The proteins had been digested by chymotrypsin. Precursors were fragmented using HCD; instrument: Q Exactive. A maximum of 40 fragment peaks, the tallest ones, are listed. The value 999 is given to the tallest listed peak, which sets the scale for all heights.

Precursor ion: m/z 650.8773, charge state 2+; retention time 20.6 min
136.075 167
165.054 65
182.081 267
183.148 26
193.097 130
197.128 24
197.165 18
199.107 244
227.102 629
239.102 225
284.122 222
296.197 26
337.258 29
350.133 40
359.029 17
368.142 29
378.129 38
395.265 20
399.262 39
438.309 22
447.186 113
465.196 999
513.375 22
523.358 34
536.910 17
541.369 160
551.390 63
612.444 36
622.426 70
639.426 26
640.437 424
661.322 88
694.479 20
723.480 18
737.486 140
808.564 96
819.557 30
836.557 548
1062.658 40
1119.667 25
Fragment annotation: 182.081 -> y1, 239.102 -> y2, 368.142 -> y3, 465.196 -> y4, 661.322 -> y6, 541.369 -> b5, 640.437 -> b6, 737.486 -> b7, 836.557 -> b8, 1062.658 -> b10, 1119.667 -> b11, 350.133 -> y3-H2O, 447.186 -> y4-H2O, 337.258 -> b3-H2O, 523.358 -> b5-H2O, 622.426 -> b6-H2O, 513.375 -> a5, 612.444 -> a6, 808.564 -> a8, 197.128 -> int VP, 199.107 -> int PE-CO, 227.102 -> int PE, 284.122 -> int PEG, 296.197 -> int VVP, 395.265 -> int VVPV, 399.262 -> int LSVV, 136.075 -> imm Y
Proposed sequence: KLLSVVPVPEGY
Chance of being right: 0.99
Modifications: none
Precursor mass error: -2.9 ppm
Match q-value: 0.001